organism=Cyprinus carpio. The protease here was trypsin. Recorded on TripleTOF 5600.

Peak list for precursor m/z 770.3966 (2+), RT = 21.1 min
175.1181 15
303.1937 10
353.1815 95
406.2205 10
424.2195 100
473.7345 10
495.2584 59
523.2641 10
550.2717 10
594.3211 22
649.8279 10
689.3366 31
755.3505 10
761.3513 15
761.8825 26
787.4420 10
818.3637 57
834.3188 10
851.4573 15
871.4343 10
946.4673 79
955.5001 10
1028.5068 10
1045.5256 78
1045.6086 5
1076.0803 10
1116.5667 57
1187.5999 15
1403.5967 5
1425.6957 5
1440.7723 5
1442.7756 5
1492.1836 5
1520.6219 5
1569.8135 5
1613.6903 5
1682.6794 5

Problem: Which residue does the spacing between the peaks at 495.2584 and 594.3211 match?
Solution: The peaks are 99.0627 apart, matching valine (V) with residue mass 99.0684.

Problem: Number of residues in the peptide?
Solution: 14 residues long.

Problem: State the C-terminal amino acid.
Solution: R (arginine).

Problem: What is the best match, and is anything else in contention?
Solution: [Gln->pyro-Glu]-QLQAAVKESNNAQR (prob. 99%)

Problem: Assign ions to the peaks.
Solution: y1+ 175.1181, b3+ 353.1815, b4+ 424.2195, y8++ 473.7345, b5+ 495.2584, y9++ 523.2641, y10-NH3++ 550.2717, b6+ 594.3211, y12-NH3++ 649.8279, y6+ 689.3366, parent-NH3++ 761.8825, y7+ 818.3637, b8+ 851.4573, y8+ 946.4673, y9-NH3+ 1028.5068, y9+ 1045.5256, y10+ 1116.5667, y11+ 1187.5999